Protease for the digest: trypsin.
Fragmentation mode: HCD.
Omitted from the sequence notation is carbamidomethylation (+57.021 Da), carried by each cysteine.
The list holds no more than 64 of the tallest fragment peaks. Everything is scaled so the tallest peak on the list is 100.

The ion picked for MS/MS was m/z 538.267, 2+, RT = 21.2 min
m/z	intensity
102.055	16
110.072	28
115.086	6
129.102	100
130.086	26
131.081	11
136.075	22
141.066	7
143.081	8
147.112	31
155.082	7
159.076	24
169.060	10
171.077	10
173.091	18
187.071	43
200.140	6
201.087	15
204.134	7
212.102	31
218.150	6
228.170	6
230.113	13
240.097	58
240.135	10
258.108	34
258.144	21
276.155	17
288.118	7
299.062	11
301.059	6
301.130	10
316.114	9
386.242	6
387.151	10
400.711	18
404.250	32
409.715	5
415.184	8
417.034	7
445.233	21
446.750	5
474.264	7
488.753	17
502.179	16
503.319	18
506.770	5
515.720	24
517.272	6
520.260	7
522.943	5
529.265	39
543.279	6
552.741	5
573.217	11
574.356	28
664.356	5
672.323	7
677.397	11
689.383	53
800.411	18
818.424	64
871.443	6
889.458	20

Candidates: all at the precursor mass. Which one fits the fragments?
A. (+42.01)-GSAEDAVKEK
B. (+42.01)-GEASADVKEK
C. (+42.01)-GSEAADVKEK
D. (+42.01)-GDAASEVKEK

Answer: A

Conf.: 0.99
Interpreted peaks:
m/z 129.102: y1-H2O
m/z 818.424: y7
m/z 240.097: b3-H2O
m/z 689.383: y6
m/z 187.071: b2
m/z 529.265: parent-H2O++
m/z 258.108: b3
m/z 404.250: y3
m/z 147.112: y1
m/z 574.356: y5
m/z 130.086: y1-NH3
m/z 159.076: a2
m/z 445.233: y8++
m/z 258.144: y2-H2O
m/z 889.458: y8
m/z 503.319: y4
m/z 173.091: internal AE-CO
m/z 400.711: y7-H2O++
m/z 800.411: y7-H2O
m/z 276.155: y2
m/z 488.753: y9++
m/z 102.055: imm(E)
m/z 502.179: b5
m/z 201.087: internal AE
m/z 230.113: a3
m/z 573.217: b6
m/z 387.151: b4
m/z 169.060: b2-H2O
m/z 316.114: internal AED
m/z 415.184: internal EDAV
m/z 288.118: internal SAE
m/z 386.242: y3-H2O
m/z 871.443: y8-H2O
m/z 228.170: internal VK
m/z 409.715: y7++